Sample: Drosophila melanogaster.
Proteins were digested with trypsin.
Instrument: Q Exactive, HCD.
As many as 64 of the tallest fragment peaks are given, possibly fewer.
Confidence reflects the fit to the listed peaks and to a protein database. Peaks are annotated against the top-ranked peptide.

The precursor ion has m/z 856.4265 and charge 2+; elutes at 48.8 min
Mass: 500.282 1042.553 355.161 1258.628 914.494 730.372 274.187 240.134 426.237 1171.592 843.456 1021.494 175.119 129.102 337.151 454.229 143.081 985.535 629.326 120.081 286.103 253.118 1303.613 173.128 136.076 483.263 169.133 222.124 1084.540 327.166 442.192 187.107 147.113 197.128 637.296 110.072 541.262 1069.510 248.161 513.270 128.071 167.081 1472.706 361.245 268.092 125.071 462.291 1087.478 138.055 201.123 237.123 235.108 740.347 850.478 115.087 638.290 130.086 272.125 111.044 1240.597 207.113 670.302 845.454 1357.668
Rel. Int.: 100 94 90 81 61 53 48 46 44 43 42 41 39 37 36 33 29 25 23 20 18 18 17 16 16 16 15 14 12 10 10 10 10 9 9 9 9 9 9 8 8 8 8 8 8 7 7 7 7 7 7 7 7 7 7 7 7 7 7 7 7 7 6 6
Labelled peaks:
int AA-28: 115.087
int AA: 143.081
y1: 175.119
int VS: 187.107
b2-18: 222.124
b2: 240.134
y2: 274.187
a3: 327.166
b3-18: 337.151
b3: 355.161
a4: 426.237
b4: 454.229
y4: 500.282
y10-17^2+: 513.270
b5: 541.262
y5: 629.326
b6: 670.302
y6: 730.372
y7: 843.456
y8: 914.494
y9: 985.535
y10: 1042.553
y11: 1171.592
y12: 1258.628
Putative peptide: (-17.03)-QKDVSEGAALTEPEVR, probability 0.99
Bond coverage: 13 of 15
Protein match: LD46404p (Dmel\CG16753, Q9VZV8)
Residues: 107-122
Residues the ladder does not order: Q1-K2, P13-E14